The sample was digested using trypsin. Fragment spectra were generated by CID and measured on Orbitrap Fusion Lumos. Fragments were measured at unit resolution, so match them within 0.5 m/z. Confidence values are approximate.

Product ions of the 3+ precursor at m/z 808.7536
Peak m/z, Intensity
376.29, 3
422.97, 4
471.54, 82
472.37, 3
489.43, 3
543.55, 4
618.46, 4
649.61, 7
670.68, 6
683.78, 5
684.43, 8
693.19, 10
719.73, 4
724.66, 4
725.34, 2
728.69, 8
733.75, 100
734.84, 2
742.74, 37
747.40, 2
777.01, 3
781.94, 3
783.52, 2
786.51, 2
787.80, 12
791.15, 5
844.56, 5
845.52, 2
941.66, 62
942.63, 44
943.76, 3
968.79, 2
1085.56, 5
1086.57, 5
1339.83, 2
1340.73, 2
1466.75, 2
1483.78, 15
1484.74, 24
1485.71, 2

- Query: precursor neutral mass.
  Neutral mass = 3 × (m/z − 1.00728) = 2423.239 Da.

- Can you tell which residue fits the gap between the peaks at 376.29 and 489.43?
  Gap: 113.14 | Match: leucine or isoleucine (L/I) | Residue mass: 113.08

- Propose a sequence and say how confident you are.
  (tmt)-GHDLMSNTPDSVPPEELK(tmt)
Conf.: confident
Close rivals: -

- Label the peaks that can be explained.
  376.29 (y1), 422.97 (y5++), 471.54 (y6++ or y2-H2O), 489.43 (y2), 543.55 (b8++), 618.46 (y3), 649.61 (b10++), 670.68 (y10++), 693.19 (b11++), 733.75 (b12-H2O++ or b12-NH3++), 742.74 (b12++), 747.40 (y4), 781.94 (b13-H2O++), 783.52 (b5), 791.15 (b13++), 844.56 (y5), 845.52 (y5 iso1), 941.66 (y6), 942.63 (y6 iso1), 1085.56 (b8), 1339.83 (y10), 1340.73 (y10 iso1), 1466.75 (b12-NH3), 1483.78 (b12)